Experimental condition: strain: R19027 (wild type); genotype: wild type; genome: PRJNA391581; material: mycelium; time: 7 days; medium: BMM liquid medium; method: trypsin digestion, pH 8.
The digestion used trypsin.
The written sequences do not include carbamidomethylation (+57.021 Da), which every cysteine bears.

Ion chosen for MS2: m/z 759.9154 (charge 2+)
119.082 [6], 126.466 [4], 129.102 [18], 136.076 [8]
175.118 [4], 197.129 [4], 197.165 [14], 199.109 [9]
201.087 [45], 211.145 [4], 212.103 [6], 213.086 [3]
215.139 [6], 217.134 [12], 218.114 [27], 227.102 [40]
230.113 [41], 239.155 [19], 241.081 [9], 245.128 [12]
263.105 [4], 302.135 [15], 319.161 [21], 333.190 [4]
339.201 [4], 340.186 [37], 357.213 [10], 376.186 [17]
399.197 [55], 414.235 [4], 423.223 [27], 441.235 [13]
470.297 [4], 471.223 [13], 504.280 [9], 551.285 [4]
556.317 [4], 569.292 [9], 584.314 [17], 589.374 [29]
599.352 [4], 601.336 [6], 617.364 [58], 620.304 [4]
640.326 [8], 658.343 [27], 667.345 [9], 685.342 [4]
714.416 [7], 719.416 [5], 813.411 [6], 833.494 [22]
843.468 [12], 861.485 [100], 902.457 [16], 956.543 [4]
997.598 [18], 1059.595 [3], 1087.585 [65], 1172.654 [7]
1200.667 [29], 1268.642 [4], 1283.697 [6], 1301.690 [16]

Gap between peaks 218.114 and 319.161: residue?
Observed 101.047, residue mass 101.048, matched to threonine (T).

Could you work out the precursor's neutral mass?
1517.816 Da, which is the difference m/z − 1.00728 multiplied by 2.

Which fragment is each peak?
861.485 (b7) | 1087.585 (b9) | 617.364 (b5) | 201.087 (y2-NH3) | 230.113 (internal TQ) | 227.102 (internal PE) | 340.186 (b3-NH3) | 1200.667 (b10) | 589.374 (a5) | 658.343 (y6) | 218.114 (y2) | 833.494 (a7) | 319.161 (y3) | 376.186 (internal LDF) | 902.457 (y8) | 302.135 (y3-NH3) | 471.223 (internal PFPE) | 441.235 (internal PELT) | 217.134 (internal PF-CO) | 245.128 (internal PF) | 843.468 (b7-H2O) | 357.213 (b3) | 504.280 (b4) | 569.292 (internal PELTQ) | 199.109 (internal PE-CO) | 640.326 (y6-H2O) | 714.416 (b6) | 1283.697 (b11-H2O) | 212.103 (internal TQ-H2O) | 215.139 (internal LT) | 263.105 (internal DF) | 197.129 (internal LT-H2O) | 414.235 (y4-H2O) | 339.201 (b3-H2O) | 599.352 (b5-H2O) | 211.145 (internal LP)

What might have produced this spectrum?
1. KLDFLPFPELTQA (0.99)

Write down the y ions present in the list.
y2, y3, y6 and y8.

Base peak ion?
Identity of m/z 861.485: b7 - the first 7 residues (KLDFLPF), charge 1+.

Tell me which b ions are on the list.
b3, b4, b5, b6, b7, b9 and b10.